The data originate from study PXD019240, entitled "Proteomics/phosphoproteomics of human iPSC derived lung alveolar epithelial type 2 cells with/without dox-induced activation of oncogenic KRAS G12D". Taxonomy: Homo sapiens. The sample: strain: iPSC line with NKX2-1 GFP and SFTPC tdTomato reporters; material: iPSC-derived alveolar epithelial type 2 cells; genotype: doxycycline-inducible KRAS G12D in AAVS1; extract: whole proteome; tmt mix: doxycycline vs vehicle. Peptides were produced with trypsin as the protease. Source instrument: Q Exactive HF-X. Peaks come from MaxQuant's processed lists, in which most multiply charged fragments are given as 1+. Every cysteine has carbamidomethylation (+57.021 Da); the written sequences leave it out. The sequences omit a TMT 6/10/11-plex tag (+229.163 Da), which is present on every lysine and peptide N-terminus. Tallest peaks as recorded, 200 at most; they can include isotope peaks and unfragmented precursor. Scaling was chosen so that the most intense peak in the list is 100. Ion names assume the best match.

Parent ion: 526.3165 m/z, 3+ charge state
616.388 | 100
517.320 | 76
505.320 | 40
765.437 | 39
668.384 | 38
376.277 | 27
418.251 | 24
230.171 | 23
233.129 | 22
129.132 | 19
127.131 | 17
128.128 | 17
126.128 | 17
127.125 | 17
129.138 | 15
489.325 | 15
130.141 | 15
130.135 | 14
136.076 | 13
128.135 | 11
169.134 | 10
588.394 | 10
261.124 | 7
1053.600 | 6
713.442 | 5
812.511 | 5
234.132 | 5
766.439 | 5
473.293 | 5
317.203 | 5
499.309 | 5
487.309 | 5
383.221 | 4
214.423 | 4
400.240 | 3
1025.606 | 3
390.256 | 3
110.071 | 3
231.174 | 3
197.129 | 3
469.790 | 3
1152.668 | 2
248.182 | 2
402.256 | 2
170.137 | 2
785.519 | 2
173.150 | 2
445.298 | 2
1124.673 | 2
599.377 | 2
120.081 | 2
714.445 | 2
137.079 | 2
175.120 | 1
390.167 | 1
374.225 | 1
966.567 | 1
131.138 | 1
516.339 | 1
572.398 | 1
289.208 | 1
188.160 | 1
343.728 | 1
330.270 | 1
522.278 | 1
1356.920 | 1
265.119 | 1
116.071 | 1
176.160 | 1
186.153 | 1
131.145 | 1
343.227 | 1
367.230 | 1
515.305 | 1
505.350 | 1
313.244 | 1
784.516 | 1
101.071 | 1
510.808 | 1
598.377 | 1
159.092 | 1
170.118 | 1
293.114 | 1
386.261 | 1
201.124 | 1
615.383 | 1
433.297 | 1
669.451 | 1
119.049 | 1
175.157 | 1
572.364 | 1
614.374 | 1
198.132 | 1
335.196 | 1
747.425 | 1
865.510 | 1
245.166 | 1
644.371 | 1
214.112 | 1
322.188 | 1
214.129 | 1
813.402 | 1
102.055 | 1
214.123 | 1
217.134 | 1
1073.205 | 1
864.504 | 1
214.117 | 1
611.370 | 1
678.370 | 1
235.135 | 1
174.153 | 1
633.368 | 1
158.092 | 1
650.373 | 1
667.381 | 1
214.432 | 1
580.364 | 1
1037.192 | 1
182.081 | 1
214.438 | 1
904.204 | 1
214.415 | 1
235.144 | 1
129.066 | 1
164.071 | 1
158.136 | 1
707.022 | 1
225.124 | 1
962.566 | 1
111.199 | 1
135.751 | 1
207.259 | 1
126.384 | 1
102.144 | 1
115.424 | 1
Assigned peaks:
376.277 y1 +K
505.320 y2 +E
668.384 y3 +Y
765.437 y4 +P
383.221 y4++
864.504 y5 +V
317.203 b1 +S
418.251 b2 +T
517.320 b3 +V
616.388 b4 +V
713.442 b5 +P
812.511 b6 +V
487.309 y2-H2O
650.373 y3-H2O
747.425 y4-H2O
400.240 b2-H2O
499.309 b3-H2O
598.377 b4-H2O
289.208 a1
390.256 a2
489.325 a3
588.394 a4
784.516 a6
169.134 int VP-CO
197.129 int VP
201.124 int TV
233.129 int PY-CO
261.124 int PY
265.119 int YE-CO
293.114 int YE
390.167 int PYE
102.055 immonium E
136.076 immonium Y
230.171 cleaved tag
126.128 reporter
127.125 reporter
127.131 reporter
128.128 reporter
128.135 reporter
129.132 reporter
129.138 reporter
130.135 reporter
130.141 reporter
131.138 reporter
131.145 reporter
137.079 immonium Y isotope
170.137 int VP-CO isotope
198.132 int VP isotope
231.174 cleaved tag isotope
234.132 int PY-CO isotope
235.135 int PY-CO 2nd isotope
714.445 b5 isotope
766.439 y4 isotope
Possible peptides:
#1 STVVPVPYEK - 99%
PTMs: only the fixed ones | Chemical formula: C68[13C]8H123N13[15N]2O20 | Share of listed intensity explained: 90% | Cleavages seen: 9 of 9 | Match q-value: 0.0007 | Source protein: General transcription factor II-I (GTF2I, P78347) | Location: 131-140 | Species: Homo sapiens | Precursor neutral mass: 1575.928 Da | Order taken from the database: none